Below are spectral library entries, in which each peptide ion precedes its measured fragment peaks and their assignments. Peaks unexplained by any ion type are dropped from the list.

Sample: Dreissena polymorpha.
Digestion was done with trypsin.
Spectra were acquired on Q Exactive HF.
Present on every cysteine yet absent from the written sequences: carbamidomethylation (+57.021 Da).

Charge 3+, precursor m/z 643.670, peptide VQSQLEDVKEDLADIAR
158.093[13] "y_1-NH3"
175.119[87] "y_1"
187.108[38] "int. DV-CO"
211.108[51] "b_2-NH3"
215.104[15] "int. DV"
216.098[90] "int. QS"
228.135[58] "b_2"
240.134[20] "int. KE-H2O"
243.136[14] "int. LE"
245.078[14] "int. ED"
246.157[15] "y_2"
258.146[14] "int. KE"
329.183[19] "int. SQL"
358.161[33] "int. LED"
359.239[59] "y_3"
474.266[19] "y_4"
515.780[22] "y_9(2+)"
545.305[29] "y_5"
565.316[19] "y_10(2+)"
658.390[50] "y_6"
687.354[14] "y_12(2+)"
743.892[21] "y_13(2+)"
744.393[24] "y_13(2+) isotope"
773.417[55] "y_7"
777.368[15] "b_14-NH3(2+)"
851.432[41] "y_15(2+)"
902.458[100] "y_8"
906.960[18] "y_16-NH3(2+)"
1030.555[88] "y_9"
1129.621[37] "y_10"
1244.645[43] "y_11"
1373.693[33] "y_12"
1486.776[17] "y_13"
P(correct): 99%